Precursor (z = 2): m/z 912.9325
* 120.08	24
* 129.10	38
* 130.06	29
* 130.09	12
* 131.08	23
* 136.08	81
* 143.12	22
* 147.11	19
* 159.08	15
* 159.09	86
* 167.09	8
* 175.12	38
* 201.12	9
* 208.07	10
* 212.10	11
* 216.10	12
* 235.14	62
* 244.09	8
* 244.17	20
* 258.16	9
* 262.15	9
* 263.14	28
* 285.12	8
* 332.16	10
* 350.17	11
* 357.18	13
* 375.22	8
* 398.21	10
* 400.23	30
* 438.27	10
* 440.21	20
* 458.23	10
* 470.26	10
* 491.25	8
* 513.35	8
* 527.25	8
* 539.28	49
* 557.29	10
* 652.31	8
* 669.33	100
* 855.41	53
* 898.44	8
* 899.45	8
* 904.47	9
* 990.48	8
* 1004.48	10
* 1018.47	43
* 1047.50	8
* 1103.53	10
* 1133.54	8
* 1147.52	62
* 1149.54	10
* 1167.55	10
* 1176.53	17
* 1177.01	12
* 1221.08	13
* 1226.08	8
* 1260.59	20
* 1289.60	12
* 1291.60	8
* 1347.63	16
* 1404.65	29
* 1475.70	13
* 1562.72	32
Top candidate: YVSAGSIEYWPD[Carbamidomethyl]PQR - 75%
Labelled peaks:
* 120.08	24 (?)
* 129.10	38 (?)
* 130.06	29 (?)
* 130.09	12 (?)
* 131.08	23 (internal SA-CO)
* 136.08	81 (imm Y)
* 143.12	22 (?)
* 147.11	19 (?)
* 159.08	15 (internal SA)
* 159.09	86 (imm W)
* 167.09	8 (?)
* 175.12	38 (y1)
* 201.12	9 (internal SI)
* 208.07	10 (?)
* 212.10	11 (?)
* 216.10	12 (internal SAG)
* 235.14	62 (a2)
* 244.09	8 (?)
* 244.17	20 (?)
* 258.16	9 (?)
* 262.15	9 (?)
* 263.14	28 (b2)
* 285.12	8 (?)
* 332.16	10 (b3-H2O)
* 350.17	11 (b3)
* 357.18	13 (?)
* 375.22	8 (?)
* 398.21	10 (?)
* 400.23	30 (y3)
* 438.27	10 (?)
* 440.21	20 (?)
* 458.23	10 (?)
* 470.26	10 (?)
* 491.25	8 (?)
* 513.35	8 (?)
* 527.25	8 (?)
* 539.28	49 (?)
* 557.29	10 (?)
* 652.31	8 (?)
* 669.33	100 (y5)
* 855.41	53 (y6)
* 898.44	8 (?)
* 899.45	8 (?)
* 904.47	9 (?)
* 990.48	8 (?)
* 1004.48	10 (?)
* 1018.47	43 (y7)
* 1047.50	8 (?)
* 1103.53	10 (?)
* 1133.54	8 (?)
* 1147.52	62 (y8)
* 1149.54	10 (?)
* 1167.55	10 (?)
* 1176.53	17 (?)
* 1177.01	12 (?)
* 1221.08	13 (?)
* 1226.08	8 (?)
* 1260.59	20 (y9)
* 1289.60	12 (?)
* 1291.60	8 (?)
* 1347.63	16 (y10)
* 1404.65	29 (y11)
* 1475.70	13 (y12)
* 1562.72	32 (y13)

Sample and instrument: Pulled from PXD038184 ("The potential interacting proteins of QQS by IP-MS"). Species sampled: Arabidopsis thaliana. Conditions of this sample: material: anthers; time: flower stage 12-15; extract: immunoprecipitate. Protease: trypsin. Acquired on LTQ with HCD.